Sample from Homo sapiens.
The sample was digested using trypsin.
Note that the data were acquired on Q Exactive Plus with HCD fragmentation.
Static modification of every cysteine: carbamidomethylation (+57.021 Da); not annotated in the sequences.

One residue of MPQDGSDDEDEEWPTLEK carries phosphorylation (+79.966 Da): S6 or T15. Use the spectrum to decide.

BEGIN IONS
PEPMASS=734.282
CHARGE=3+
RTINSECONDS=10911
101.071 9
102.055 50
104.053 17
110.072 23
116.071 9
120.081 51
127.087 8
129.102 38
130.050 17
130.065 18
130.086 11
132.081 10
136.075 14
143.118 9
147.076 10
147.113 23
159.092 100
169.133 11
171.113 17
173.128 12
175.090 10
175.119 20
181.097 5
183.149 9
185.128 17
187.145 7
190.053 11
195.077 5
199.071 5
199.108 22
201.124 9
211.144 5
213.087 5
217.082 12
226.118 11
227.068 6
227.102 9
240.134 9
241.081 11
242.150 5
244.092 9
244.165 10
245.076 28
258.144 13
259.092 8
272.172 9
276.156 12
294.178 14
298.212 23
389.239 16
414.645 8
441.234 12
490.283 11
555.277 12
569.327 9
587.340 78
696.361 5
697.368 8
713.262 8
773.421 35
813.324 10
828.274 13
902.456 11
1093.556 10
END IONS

The site is S6: MPQDGS(ph)DDEDEEWPTLEK. Placement on S6 fits y4 at 490.283, y5 at 587.340 and y6 at 773.421; placement on T15 does not.

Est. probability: 0.99
Peaks accounted for: 101.071 [immonium Q], 102.055 [immonium E], 104.053 [immonium M], 129.102 [y1-18], 130.086 [y1-17], 147.113 [y1], 159.092 [immonium W], 258.144 [y2-18], 276.156 [y2], 389.239 [y3], 441.234 [internal PTLE], 490.283 [y4], 569.327 [y5-18], 587.340 [y5], 713.262 [b7-98], 773.421 [y6], 902.456 [y7]